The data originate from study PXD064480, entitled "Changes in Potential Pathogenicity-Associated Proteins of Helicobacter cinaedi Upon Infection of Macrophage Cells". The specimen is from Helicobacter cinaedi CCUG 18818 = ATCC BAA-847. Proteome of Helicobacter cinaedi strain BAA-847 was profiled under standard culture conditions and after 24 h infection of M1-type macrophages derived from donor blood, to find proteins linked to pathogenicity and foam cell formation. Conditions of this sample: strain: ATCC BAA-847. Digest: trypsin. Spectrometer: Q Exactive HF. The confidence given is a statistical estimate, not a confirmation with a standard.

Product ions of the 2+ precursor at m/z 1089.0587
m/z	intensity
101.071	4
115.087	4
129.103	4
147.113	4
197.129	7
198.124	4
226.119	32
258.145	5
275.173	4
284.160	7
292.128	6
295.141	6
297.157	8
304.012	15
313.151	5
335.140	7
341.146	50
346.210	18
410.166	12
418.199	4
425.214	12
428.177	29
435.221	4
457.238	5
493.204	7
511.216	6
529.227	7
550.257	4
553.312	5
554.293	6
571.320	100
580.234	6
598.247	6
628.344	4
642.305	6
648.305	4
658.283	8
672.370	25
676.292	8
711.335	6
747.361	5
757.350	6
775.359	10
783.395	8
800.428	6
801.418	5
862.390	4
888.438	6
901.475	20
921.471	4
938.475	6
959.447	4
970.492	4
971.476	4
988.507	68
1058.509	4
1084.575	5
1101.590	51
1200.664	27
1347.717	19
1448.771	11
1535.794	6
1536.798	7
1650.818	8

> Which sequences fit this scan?
LTSPQDSTFVISTQTPQAQK, probability 0.99

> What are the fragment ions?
{"y1": 147.113, "y2": 275.173, "y3": 346.210, "y5": 571.320, "y6": 672.370, "y7": 800.428, "y8": 901.475, "y9": 988.507, "y10": 1101.590, "y11": 1200.664, "y12": 1347.717, "y13": 1448.771, "y14": 1535.794, "y15": 1650.818, "y17^2": 938.475, "b6": 642.305, "y1-H2O": 129.103, "y2-NH3": 258.145, "y4-NH3": 457.238, "y5-NH3": 554.293, "y7-NH3": 783.395, "y9-H2O": 970.492, "y9-NH3": 971.476, "y10-NH3": 1084.575, "b2-H2O": 197.129, "b3-H2O": 284.160, "b7-H2O": 711.335, "b9-H2O": 959.447, "b10-H2O": 1058.509, "int PQ-CO": 198.124, "int PQ": 226.119, "int SPQ-H2O": 295.141, "int PQA": 297.157, "int SPQ": 313.151, "int PQD": 341.146, "int PQAQ": 425.214, "int SPQD": 428.177, "int STFV": 435.221, "int PQDST": 529.227, "int PQDSTF": 676.292, "Imm-Q": 101.071, "y14 iso1": 1536.798}

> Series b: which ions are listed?
b6.

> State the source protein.
P-type Zn(2+) transporter (HCBAA847_0396, A0AAI8ML83), residues 102 to 121; it is shared, with other genes numbering 1.

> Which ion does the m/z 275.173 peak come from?
m/z 275.173 is labelled y2, which refers to the last 2 residues (QK), charge 1+.

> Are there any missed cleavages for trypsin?
None were missed.